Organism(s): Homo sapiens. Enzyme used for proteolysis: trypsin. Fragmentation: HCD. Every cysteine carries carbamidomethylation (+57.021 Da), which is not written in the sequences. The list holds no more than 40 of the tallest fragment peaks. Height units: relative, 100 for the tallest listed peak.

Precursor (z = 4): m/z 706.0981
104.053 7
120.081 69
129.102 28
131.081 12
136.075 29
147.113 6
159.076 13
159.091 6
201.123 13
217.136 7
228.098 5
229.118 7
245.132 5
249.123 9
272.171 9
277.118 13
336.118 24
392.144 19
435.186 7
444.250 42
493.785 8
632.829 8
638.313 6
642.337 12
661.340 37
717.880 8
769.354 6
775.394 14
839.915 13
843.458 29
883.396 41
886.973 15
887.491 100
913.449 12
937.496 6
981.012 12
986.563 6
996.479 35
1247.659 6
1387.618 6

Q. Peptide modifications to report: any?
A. No, none.

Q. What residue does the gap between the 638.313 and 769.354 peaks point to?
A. They sit 131.041 apart, and that matches methionine (M) (residue mass 131.040).

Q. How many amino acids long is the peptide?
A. 25 residues long.

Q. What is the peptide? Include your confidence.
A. {"KPPEADMNIFEDIGDYVPSTTKTPR": "99%"}

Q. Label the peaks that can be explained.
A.
104.05: immonium M
120.08: immonium F
136.08: immonium Y
201.12: int DI-CO
229.12: int DI
249.12: int FE-CO
272.17: y2
277.12: int FE
336.12: int GDY
392.14: int FED
435.19: int GDYV
444.25: y8++
493.79: y9++
632.83: y11++
638.31: b6
661.34: y12++
717.88: y13++
769.35: b7
775.39: y14++
839.92: y15++
883.40: b8
887.49: y8
913.45: y16++
986.56: y9
996.48: b9
1387.62: b12

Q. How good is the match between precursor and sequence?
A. The mass error is -0.3 ppm, as the calculated m/z is 706.0983.

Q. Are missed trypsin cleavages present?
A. 1, C-terminal to K22.

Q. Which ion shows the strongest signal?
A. Assignment for m/z 887.491: y8, i.e. the last 8 residues (PSTTKTPR), charge 1+.

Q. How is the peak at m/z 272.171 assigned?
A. Peak m/z 272.171 -> y2: the last 2 residues (PR), charge 1+.